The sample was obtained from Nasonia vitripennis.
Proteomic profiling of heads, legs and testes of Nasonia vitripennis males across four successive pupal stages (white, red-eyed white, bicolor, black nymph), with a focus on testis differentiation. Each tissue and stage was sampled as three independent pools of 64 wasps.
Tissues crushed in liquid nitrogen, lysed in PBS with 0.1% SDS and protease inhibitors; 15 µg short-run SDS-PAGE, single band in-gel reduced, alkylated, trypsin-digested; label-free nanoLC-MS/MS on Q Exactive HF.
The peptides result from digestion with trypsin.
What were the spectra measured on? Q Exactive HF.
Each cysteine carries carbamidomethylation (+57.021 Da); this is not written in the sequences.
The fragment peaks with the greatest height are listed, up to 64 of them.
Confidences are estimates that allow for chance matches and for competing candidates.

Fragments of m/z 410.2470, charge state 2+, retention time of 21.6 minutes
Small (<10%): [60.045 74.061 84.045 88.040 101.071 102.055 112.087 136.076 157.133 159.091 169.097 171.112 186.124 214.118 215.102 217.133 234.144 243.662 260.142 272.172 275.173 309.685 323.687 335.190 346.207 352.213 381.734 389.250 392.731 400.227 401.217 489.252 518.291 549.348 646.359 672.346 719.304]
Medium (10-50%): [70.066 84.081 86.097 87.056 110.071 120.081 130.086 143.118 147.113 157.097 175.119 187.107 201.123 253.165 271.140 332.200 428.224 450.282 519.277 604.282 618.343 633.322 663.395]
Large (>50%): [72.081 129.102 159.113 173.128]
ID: GVNVFKR [0.98]
Modified residues: none
Formula: C37H62N12O9
Calculated monoisotopic mass: 818.4763 Da
Cleavages seen: 5 of 6
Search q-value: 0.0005
Measured neutral mass: 818.479 Da
Labelled peaks:
y1+	175.119
y3+	450.282
y4+	549.348
y5+	663.395
y5++	332.200
y6++	381.734
b2+	157.097
b3+	271.140
y5-NH3++	323.687
a2+	129.102
imm V	72.081
imm K-NH3	84.081
imm N	87.056
imm R-NH3	112.087
imm F	120.081